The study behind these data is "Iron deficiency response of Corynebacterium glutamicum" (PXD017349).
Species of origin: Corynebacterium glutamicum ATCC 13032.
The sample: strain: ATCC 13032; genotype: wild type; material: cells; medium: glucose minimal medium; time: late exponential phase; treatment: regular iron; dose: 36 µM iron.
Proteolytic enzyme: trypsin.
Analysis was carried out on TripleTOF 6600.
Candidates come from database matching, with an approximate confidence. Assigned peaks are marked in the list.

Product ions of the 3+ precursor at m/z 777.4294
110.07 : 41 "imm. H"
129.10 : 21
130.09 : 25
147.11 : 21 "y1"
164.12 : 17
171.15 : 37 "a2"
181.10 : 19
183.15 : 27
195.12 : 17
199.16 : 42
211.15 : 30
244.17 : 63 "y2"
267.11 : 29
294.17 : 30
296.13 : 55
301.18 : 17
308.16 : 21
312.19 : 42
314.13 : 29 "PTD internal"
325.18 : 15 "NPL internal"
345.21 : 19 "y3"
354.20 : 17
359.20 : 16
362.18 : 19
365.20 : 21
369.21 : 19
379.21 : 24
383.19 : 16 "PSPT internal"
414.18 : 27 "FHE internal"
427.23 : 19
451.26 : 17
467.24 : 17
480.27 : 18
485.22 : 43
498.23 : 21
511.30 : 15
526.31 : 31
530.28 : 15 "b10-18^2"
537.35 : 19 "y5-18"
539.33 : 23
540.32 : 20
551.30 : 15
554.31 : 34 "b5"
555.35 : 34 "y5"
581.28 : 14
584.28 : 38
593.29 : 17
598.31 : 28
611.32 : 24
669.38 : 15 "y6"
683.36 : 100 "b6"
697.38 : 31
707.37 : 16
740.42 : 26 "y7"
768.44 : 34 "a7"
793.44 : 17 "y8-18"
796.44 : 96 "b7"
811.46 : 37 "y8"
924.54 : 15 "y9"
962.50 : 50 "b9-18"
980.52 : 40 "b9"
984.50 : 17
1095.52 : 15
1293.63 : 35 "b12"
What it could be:
1. VVAFHELPSPTDLIAANPLTPK - near certain, 99%
Modifications: none
Molecular formula: C108H172N26O31
Calculated monoisotopic mass: 2329.2682 Da
Precursor error: -0.8 ppm
Explained intensity: 47%
Bonds covered: 13 of 21
Protein: Phospho-2-dehydro-3-deoxyheptonate aldolase (aroG, P35170)
Location: 18-39
Protein's organism: Corynebacterium glutamicum
Measured neutral mass: 2329.266 Da
Order taken from the database: V1-H5, P8-S9, P10-D12, P18-L19